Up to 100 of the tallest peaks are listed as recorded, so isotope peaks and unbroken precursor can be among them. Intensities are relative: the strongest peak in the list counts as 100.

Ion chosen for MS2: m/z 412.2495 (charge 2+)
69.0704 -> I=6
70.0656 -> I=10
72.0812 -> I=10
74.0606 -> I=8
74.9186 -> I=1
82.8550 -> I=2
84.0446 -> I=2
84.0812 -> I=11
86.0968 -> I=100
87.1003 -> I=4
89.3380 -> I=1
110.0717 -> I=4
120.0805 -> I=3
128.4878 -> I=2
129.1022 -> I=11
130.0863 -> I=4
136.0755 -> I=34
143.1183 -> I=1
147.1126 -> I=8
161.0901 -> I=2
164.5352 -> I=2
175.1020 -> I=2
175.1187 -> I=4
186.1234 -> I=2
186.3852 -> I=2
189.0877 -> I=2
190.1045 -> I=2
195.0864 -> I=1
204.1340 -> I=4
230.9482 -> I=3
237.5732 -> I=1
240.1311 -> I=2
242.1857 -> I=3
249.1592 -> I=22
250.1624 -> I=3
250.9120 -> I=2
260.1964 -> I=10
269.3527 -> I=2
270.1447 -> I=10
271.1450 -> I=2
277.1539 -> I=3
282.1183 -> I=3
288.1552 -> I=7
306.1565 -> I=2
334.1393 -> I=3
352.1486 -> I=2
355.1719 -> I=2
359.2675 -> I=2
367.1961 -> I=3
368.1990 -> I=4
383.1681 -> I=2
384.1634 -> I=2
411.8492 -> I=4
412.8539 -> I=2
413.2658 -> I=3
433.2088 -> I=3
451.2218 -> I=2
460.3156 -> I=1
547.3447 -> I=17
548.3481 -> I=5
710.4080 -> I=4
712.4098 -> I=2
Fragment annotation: 147.1126 y(1) +K, 260.1964 y(2) +L, 359.2675 y(3) +V, 460.3156 y(4) +T, 547.3447 y(5) +S, 710.4080 y(6) +Y, 277.1539 b(2) +IY, 129.1022 y(1)-H2O, 130.0863 y(1)-NH3, 242.1857 y(2)-H2O, 249.1592 a(2), 161.0901 int(ST-CO), 189.0877 int(ST), 270.1447 int(STV-H2O), 288.1552 int(STV), 334.1393 int(YST-H2O), 352.1486 int(YST), 451.2218 int(YSTV), 72.0812 immonium V, 74.0606 immonium T, 84.0812 immonium K-NH3, 86.0968 immonium L/I, 136.0755 immonium Y, 87.1003 immonium L/I iso1, 250.1624 a(2) iso1, 271.1450 int(STV-H2O) iso1, 548.3481 y(5) iso1
Matches:
* IYSTVLK, confident, 99%
Mods: none | Precursor error: -0.8 ppm | Explained intensity: 76% | Cleavages seen: 6 of 6 | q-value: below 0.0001 | From protein: CTP synthase (pyrG, A0ABN3ZDM4) | Protein positions: 94-100 | Species: Bacillus atrophaeus | Neutral mass: 822.484 Da

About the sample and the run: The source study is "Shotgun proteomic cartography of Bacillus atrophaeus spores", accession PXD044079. This sample is of Bacillus atrophaeus ATCC 9372 origin. Sample conditions: strain: ATCC 9372; material: spores; extract: SDS-PAGE single band, trypsin digest. The protease used was trypsin. The experiment used Q Exactive HF as its mass spectrometer.